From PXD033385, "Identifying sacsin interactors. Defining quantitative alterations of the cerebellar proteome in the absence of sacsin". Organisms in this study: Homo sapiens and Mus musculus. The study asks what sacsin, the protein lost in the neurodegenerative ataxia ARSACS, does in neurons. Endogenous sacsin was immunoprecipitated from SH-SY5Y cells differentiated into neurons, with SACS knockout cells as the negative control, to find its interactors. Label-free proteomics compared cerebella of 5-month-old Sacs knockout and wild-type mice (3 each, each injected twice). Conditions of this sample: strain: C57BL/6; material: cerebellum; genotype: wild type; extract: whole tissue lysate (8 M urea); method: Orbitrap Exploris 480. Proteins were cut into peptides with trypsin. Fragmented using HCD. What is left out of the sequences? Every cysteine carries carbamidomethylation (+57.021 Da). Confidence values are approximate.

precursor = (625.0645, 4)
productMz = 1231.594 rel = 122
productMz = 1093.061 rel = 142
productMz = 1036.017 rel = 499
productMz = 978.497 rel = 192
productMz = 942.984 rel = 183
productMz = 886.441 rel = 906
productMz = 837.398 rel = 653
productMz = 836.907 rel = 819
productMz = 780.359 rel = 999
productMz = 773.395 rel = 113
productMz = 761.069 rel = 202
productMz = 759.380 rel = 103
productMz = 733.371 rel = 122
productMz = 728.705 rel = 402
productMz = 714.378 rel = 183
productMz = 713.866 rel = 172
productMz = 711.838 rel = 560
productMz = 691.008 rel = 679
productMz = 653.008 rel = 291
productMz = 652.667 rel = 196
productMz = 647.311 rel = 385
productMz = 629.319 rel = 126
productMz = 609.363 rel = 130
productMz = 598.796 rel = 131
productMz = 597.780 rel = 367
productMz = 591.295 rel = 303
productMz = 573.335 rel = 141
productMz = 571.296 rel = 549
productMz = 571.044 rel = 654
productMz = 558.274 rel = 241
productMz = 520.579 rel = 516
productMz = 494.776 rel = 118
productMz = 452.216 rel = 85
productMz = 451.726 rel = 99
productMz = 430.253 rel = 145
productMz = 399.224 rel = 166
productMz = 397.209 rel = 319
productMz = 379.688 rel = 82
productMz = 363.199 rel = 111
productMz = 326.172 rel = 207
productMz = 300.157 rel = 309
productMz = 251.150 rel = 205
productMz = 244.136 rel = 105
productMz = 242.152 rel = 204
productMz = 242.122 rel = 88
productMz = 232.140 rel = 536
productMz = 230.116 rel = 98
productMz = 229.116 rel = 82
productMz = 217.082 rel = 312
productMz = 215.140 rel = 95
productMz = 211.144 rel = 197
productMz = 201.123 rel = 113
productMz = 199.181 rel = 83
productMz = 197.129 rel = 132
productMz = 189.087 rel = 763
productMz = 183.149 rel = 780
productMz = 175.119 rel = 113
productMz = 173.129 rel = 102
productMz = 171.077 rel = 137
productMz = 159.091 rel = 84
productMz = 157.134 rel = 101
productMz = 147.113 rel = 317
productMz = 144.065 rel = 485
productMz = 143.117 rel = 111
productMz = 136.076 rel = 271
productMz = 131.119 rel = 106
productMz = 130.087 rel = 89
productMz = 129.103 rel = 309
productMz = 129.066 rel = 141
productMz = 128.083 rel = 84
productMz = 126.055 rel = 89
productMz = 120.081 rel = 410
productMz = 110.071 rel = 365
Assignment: DTPLDAIVIHEVYEEGAAARDGR 99%
Modifications: none
Theoretical neutral mass: 2496.2245 Da
Precursor error: +1.8 ppm
Share of listed intensity explained: 69%
Backbone bonds with an ion: 15 of 22
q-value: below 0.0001
Source protein: InaD-like protein (Patj, Q63ZW7)
Protein positions: 1491-1513
Organism: Mus musculus
Observed mass: 2496.229 Da
Fragment ions:
mz,ion
175.119,y1
232.140,y2
773.395,y8
451.726,y9^2
597.780,y11^2
647.311,y12^2
711.838,y13^2
780.359,y14^2
520.579,y14^3
836.907,y15^2
558.274,y15^3
886.441,y16^2
591.295,y16^3
942.984,y17^2
978.497,y18^2
652.667,y18^3
1036.017,y19^2
691.008,y19^3
728.705,y20^3
571.044,y21^4
217.082,b2
189.087,a2
129.066,internal GA
183.149,internal PL-CO
201.123,internal LD-CO
211.144,internal PL
229.116,internal LD
251.150,internal IH
300.157,internal LDA
326.172,internal PLD
397.209,internal PLDA
399.224,internal DAIV
609.363,internal PLDAIV
110.071,Imm-H
136.076,Imm-Y
571.296,y21^4 isotope